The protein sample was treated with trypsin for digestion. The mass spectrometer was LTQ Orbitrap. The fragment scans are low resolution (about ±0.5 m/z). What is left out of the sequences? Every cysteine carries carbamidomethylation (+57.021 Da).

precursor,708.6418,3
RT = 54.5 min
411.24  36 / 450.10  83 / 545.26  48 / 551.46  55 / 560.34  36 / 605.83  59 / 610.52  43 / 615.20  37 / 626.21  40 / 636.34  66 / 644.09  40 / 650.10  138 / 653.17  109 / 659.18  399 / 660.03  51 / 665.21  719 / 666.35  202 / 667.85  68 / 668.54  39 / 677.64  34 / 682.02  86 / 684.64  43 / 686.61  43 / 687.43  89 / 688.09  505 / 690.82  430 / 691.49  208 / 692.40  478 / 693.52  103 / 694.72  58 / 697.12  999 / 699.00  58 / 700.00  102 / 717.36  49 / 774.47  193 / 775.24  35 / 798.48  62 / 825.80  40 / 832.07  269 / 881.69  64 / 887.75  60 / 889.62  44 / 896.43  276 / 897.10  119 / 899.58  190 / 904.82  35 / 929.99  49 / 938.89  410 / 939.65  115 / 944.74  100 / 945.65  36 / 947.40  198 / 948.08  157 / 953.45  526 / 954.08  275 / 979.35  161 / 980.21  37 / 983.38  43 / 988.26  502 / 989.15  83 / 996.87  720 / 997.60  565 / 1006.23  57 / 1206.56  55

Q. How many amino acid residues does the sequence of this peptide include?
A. The peptide has 18 residues.

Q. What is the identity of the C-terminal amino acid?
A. Leucine or isoleucine [L/I].

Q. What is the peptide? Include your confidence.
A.
  TEDEEEKETDKVNDENSI (prob. 99%)

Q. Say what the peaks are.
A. 691.49 y6+ | 947.40 y16++ | 1206.56 b10+ | 667.85 b11++ | 717.36 b12++ | 774.47 b13++ | 832.07 b14++ | 896.43 b15++ | 953.45 b16++ | 996.87 b17++ | 665.21 b17+++ | 687.43 y12-H2O++

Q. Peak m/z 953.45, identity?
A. m/z 953.45 is labelled b16++, which refers to the first 16 residues (TEDEEEKETDKVNDEN), charge 2+.

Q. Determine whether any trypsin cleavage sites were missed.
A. The peptide has 2, after K7 and K11.